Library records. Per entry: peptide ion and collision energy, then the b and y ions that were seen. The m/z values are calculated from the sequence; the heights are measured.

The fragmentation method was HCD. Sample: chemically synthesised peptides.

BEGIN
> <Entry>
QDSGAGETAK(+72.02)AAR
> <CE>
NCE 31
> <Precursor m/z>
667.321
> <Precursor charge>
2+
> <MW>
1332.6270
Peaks
    175.119 = 53 (y1)
    244.093 = 54 (b2)
    246.156 = 23 (y2)
    317.193 = 27 (y3)
    331.125 = 10 (b3)
    388.146 = 8 (b4)
    438.233 = 21 (y8++)
    502.262 = 10 (y10++)
    516.205 = 1 (b6)
    517.309 = 22 (y4)
    588.346 = 31 (y5)
    645.247 = 3 (b7)
    689.394 = 71 (y6)
    818.437 = 26 (y7)
    875.458 = 100 (y8)
    946.495 = 31 (y9)
    1003.517 = 33 (y10)
    1090.549 = 46 (y11)
    1205.576 = 13 (y12)
END

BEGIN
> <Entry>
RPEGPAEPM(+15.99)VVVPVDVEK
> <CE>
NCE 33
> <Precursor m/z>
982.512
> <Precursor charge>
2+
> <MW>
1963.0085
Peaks
    147.113 = 21 (y1)
    254.161 = 9 (b2)
    276.155 = 20 (y2)
    375.224 = 22 (y3)
    383.204 = 12 (b3)
    490.251 = 23 (y4)
    491.227 = 29 (b9++)
    540.761 = 30 (b10++)
    590.295 = 21 (b11++)
    608.315 = 6 (b6)
    686.372 = 100 (y6)
    737.358 = 33 (b7)
    785.440 = 16 (y7)
    981.446 = 11 (b9)
    1080.514 = 10 (b10)
    1179.583 = 14 (b11)
    1278.651 = 54 (b12)
    1589.799 = 15 (b15)
END

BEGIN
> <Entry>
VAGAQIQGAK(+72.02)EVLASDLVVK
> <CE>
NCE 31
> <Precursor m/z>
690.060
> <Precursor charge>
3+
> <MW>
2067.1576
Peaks
    147.113 = 22 (y1)
    171.113 = 17 (b2)
    173.128 = 15 (y3++)
    228.134 = 17 (b3)
    246.181 = 27 (y2)
    299.171 = 12 (b4)
    345.250 = 11 (y3)
    422.761 = 2 (y8++)
    427.230 = 32 (b5)
    458.334 = 21 (y4)
    498.777 = 17 (b10++)
    540.314 = 21 (b6)
    563.299 = 7 (b11++)
    573.361 = 14 (y5)
    612.833 = 1 (b12++)
    636.874 = 1 (y11++)
    660.393 = 45 (y6)
    668.373 = 29 (b7)
    669.375 = 17 (b13++)
    704.893 = 3 (b14++)
    725.394 = 14 (b8)
    731.430 = 100 (y7)
    748.409 = 1 (b15++)
    796.431 = 28 (b9)
    821.475 = 1 (y15++)
    844.514 = 72 (y8)
    862.465 = 1 (b17++)
    911.999 = 1 (b18++)
    943.582 = 30 (y9)
    996.547 = 16 (b10)
    1072.625 = 26 (y10)
    1125.590 = 31 (b11)
    1224.658 = 9 (b12)
    1272.741 = 8 (y11)
    1343.778 = 1 (y12)
    1400.800 = 3 (y13)
    1408.779 = 1 (b14)
END